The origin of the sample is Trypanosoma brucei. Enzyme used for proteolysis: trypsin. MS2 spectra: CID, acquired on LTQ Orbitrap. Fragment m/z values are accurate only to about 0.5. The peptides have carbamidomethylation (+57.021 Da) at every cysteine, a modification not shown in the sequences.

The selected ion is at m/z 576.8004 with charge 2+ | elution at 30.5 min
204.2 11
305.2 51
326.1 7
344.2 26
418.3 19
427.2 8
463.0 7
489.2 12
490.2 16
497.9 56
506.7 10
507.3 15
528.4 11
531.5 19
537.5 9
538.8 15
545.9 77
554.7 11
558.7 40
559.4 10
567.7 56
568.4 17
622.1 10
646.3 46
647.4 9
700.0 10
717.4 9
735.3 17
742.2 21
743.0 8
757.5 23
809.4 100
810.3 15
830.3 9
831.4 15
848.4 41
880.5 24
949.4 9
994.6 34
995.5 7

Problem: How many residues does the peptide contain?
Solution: The peptide has 11 residues.

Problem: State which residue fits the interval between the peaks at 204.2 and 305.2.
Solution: The gap comes to 101.0. The residue that fits is threonine (T), residue mass 101.0.

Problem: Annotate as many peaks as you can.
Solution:
204.2  y(2)
305.2  y(3)
418.3  y(4)
531.5  y(5)
646.3  y(6)
809.4  y(7)
880.5  y(8)
994.6  y(9)
497.9  y(9)++
344.2  b(4)
507.3  b(5)
622.1  b(6)
735.3  b(7)
848.4  b(8)
949.4  b(9)
326.1  b(4)-H2O
489.2  b(5)-H2O
490.2  b(5)-NH3
717.4  b(7)-H2O
830.3  b(8)-H2O
831.4  b(8)-NH3
567.7  prec-H2O++
647.4  y(6) isotope
810.3  y(7) isotope
995.5  y(9) isotope

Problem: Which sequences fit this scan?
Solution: GTNAYDILTGK [near certain]

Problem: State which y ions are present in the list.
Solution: y2, y3, y4, y5, y6, y7, y8 and y9.